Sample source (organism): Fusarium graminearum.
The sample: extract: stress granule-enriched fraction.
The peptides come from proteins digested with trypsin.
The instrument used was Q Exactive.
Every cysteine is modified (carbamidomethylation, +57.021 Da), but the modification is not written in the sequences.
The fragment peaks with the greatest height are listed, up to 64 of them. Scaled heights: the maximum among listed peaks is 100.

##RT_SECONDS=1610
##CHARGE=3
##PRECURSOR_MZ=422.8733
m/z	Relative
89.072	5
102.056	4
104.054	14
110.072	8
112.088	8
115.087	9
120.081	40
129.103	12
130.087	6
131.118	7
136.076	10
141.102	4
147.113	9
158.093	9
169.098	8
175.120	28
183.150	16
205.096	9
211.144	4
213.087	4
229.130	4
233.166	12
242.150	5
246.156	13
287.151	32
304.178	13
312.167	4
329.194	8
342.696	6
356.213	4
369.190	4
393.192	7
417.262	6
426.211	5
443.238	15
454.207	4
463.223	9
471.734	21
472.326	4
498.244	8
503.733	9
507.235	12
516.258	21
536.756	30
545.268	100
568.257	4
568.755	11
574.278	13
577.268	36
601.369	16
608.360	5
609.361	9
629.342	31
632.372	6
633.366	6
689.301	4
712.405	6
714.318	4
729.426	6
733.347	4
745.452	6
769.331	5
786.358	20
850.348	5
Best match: LFRPDMNM(ox)AR, near certain, 98%
Mods: oxidation on M8 | Molecular formula: C53H87N17O15S2 | Theoretical neutral mass: 1265.6009 Da | Error: -2.2 ppm | Explained intensity: 59% | Bonds covered: 8 of 9 | Measured neutral mass: 1265.598 Da
What each peak is: 175.120 -> y(1) +R, 246.156 -> y(2) +A, 393.192 -> y(3) +M(ox), 507.235 -> y(4) +N, 503.733 -> y(8)²⁺, 577.268 -> y(9)²⁺ +F, 417.262 -> b(3) +LFR, 629.342 -> b(5) +PD, 158.093 -> y(1)-NH3, 229.130 -> y(2)-NH3, 329.194 -> y(3)-CH4SO, 443.238 -> y(4)-CH4SO, 574.278 -> y(5)-CH4SO, 689.301 -> y(6)-CH4SO, 786.358 -> y(7)-CH4SO, 471.734 -> y(8)-CH4SO²⁺, 545.268 -> y(9)-CH4SO²⁺, 568.257 -> y(9)-H2O²⁺, 568.755 -> y(9)-NH3²⁺, 233.166 -> a(2), 369.190 -> int. RPD, 516.258 -> int. FRPD, 104.054 -> immonium M, 112.088 -> immonium R-NH3, 120.081 -> immonium F